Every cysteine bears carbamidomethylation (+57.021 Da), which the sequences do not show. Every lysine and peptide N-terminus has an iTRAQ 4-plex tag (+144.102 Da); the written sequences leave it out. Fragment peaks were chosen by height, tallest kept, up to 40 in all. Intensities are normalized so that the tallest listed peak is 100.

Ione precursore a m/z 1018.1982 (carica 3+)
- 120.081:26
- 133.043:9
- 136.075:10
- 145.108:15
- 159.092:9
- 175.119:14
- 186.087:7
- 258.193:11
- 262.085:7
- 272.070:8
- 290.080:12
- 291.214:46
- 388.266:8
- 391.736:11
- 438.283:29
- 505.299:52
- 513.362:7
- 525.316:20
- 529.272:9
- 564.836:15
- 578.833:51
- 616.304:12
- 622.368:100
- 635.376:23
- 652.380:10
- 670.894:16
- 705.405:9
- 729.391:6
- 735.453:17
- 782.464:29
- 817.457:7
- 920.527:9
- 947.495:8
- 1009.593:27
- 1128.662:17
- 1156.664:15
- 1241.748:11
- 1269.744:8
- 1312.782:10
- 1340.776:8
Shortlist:
- LVRPGDINFLACTLECEGQLPSFK (very strong, 99%)
Formula: C130[13C]6H218N34[15N]2O39S2; Mass error: -1.2 ppm; Matched intensity: 84%; Cleavages seen: 13 of 23; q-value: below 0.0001; Protein match: Proenkephalin-A (Penk, P22005); Residues: 37-60; Species: Mus musculus; Precursor neutral mass: 3051.573 Da; Residues the ladder does not order: V2-R3, P4-D6, I7-N8, C12-E17, G18-Q19
Identified fragments: y1 +K 291.214, y2 +F 438.283, y3 +S 525.316, y4 +P 622.368, y5 +L 735.453, y7 +GQ 920.527, b1 +L 258.193, b3 +VR 513.362, b6 +PGD 782.464, b6^2 391.736, b8 +IN 1009.593, b8^2 505.299, b9 +F 1156.664, b9^2 578.833, b10 +L 1269.744, b10^2 635.376, b11 +A 1340.776, b11^2 670.894, a9 1128.662, a10 1241.748, a11 1312.782, internal GQ 186.087, internal CT 262.085, internal EC-H2O 272.070, internal EC 290.080, imm F 120.081, imm C(cam) 133.043, tag ion 145.108

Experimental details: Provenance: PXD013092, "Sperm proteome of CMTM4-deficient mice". This one is from Mus musculus. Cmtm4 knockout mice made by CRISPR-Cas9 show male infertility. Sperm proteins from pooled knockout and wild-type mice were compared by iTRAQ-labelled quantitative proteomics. Experimental condition: material: sperm; itraq mix: Cmtm4 knockout and wild type. Digestion protease: trypsin. Instrument = Q Exactive.